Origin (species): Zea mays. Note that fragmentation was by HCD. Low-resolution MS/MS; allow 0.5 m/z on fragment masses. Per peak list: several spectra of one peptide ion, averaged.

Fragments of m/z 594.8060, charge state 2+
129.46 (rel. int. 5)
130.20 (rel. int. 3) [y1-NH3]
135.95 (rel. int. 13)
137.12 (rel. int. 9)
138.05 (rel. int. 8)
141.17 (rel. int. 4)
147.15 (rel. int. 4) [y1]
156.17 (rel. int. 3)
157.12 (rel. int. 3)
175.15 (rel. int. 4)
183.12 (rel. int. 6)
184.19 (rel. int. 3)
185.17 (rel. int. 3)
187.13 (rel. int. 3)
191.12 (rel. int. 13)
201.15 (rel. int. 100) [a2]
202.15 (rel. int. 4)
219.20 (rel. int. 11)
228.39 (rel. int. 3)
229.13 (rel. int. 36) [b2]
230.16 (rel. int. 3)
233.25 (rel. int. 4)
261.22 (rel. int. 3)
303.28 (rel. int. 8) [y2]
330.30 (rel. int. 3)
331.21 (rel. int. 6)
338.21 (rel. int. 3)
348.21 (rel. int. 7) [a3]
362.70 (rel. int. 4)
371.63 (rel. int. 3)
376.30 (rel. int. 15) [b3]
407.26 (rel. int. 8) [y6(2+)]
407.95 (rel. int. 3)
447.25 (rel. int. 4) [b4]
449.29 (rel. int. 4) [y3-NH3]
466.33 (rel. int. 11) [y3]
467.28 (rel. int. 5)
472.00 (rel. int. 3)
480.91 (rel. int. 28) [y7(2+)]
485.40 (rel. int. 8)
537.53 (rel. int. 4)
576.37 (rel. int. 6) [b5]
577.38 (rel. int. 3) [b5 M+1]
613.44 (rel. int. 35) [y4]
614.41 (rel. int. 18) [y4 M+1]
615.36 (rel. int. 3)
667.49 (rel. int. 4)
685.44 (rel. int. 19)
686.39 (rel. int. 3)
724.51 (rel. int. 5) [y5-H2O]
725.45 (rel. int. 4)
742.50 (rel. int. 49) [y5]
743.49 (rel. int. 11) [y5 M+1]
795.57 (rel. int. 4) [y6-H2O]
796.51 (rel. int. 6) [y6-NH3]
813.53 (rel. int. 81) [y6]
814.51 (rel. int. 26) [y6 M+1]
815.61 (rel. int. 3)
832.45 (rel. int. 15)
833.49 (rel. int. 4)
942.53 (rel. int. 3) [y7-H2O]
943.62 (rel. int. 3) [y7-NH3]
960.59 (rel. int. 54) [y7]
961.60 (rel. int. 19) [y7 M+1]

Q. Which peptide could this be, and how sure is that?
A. DLFAEFYRK
ID confidence: 99%

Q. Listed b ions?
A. b2, b3, b4 and b5.